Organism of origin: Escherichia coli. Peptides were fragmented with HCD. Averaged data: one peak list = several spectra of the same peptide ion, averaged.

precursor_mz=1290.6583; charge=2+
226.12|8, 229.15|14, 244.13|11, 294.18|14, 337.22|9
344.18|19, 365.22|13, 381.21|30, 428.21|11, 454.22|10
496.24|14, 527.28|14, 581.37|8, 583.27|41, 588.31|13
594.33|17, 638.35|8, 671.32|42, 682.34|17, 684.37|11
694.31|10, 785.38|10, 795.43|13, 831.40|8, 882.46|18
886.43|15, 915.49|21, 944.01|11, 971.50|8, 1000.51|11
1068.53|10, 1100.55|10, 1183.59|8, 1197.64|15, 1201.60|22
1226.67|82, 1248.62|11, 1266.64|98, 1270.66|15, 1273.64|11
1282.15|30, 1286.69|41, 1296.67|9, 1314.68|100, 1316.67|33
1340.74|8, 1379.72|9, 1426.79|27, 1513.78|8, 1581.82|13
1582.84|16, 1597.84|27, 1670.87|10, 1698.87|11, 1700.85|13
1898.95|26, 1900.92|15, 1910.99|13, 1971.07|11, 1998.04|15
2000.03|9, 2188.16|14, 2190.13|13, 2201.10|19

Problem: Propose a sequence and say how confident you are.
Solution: VRNWDNTITTIPTWSLVSDSFK, probability 99%

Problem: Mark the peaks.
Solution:
y2	294.18
y3	381.21
y4	496.24
y5	583.27
y6	682.34
y7	795.43
y8	882.46
y9	1068.53
y11	1266.64
y12	1379.72
y14	1581.82
b5	671.32
b7	886.43
b9	1100.55
b10	1201.60
b11	1314.68
b14	1698.87
b17	1998.04
y11-H2O	1248.62
b10-H2O	1183.59
b11-H2O	1296.67
a11	1286.69
a14	1670.87
precursor-NH3++	1282.15
int PTWSLV	684.37
y14 isotope	1582.84

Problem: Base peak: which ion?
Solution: The signal at m/z 1314.68 is annotated b11: the first 11 residues (VRNWDNTITTI), charge 1+.

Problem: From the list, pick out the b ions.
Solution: b5, b7, b9, b10, b11, b14 and b17.

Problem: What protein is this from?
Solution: Mechanosensing system component YbdG (ybdG, P0AAT4), residues 229 to 250.